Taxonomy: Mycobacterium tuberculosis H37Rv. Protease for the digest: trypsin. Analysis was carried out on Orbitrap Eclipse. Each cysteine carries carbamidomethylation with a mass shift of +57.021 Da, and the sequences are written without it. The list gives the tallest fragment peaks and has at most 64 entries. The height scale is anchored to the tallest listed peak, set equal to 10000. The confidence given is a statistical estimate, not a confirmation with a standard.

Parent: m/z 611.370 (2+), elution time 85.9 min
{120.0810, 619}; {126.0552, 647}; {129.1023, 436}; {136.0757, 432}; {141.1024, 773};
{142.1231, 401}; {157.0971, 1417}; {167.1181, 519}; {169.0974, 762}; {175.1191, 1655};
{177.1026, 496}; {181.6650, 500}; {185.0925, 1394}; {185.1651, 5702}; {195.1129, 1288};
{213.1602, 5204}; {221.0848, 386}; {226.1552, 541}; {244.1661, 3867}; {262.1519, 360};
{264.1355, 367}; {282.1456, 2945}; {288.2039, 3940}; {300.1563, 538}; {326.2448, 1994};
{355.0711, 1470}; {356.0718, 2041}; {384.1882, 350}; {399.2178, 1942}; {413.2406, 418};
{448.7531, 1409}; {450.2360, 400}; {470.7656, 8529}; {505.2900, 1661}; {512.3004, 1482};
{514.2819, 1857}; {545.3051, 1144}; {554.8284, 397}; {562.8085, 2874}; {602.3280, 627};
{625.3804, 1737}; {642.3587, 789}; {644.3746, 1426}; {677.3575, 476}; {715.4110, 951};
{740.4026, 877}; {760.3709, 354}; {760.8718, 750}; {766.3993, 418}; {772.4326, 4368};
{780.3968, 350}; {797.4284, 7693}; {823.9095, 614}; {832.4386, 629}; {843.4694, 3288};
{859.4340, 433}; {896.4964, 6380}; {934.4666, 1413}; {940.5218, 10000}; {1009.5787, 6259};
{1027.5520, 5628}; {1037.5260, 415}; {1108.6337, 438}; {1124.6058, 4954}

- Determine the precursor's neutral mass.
  1220.725 Da, i.e. (m/z − 1.00728) × 2.

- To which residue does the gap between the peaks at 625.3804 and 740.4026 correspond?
  The gap amounts to 115.0222; the matching residue is aspartate (D) at residue mass 115.0269.

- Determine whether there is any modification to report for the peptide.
  No, there is none to report.

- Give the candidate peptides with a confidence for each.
  IVIVGDILHSR
Conf.: 99%
Other candidates: n/a

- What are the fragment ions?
  y1 175.12
y2 262.15
y4 512.30
y5 625.38
y6 740.40
y7 797.43
y8 896.50
y8++ 448.75
y9 1009.58
y9++ 505.29
y10++ 554.83
b2 213.16
b3 326.24
y7-NH3 780.40
a2 185.17

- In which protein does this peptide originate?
  Aspartate carbamoyltransferase catalytic subunit (pyrB, P9WIT7), residues 163 to 173.

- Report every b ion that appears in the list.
  b2 and b3.

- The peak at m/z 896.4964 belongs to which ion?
  m/z 896.4964 is due to y8, that is, the last 8 residues (VGDILHSR), charge 1+.